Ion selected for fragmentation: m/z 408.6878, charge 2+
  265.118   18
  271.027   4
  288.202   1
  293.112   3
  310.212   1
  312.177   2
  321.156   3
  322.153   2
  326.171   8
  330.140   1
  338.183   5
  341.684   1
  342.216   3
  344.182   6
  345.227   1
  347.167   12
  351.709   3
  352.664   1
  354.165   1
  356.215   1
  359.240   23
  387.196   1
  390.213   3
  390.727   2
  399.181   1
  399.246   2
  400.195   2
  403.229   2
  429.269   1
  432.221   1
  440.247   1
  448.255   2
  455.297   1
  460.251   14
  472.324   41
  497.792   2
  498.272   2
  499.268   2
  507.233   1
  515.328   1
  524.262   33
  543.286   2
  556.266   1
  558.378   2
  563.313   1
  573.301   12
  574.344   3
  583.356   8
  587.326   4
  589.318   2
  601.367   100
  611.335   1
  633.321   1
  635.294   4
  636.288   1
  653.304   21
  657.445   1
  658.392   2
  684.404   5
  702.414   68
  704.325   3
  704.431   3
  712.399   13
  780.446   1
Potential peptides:
  YELGTAY | 0.85
Molecular formula: C38H53N7O13
Theoretical neutral mass: 815.3701 Da
Precursor mass error: -11.1 ppm
Matched intensity: 17%
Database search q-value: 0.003
Cleavage: one end was not made by the enzyme
Residues the ladder does not order: L3-G4, T5-A6
Explained peaks: a2 at 265.118; b2 at 293.112; y3 at 354.165; y5 at 524.262; b6 at 635.294; y6 at 653.304

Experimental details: The sample was sourced from Myxococcus xanthus. Sample details: material: cells; treatment: biotin 100 µM and cephalexin 35 µg/ml; time: 4 h; medium: 1% CTT liquid medium; extract: streptavidin enrichment of biotinylated proteins, on-bead tryptic digest. Peptides were generated by digestion with trypsin. The mass spectrometer used was Orbitrap Exploris 480, with HCD as the fragmentation method.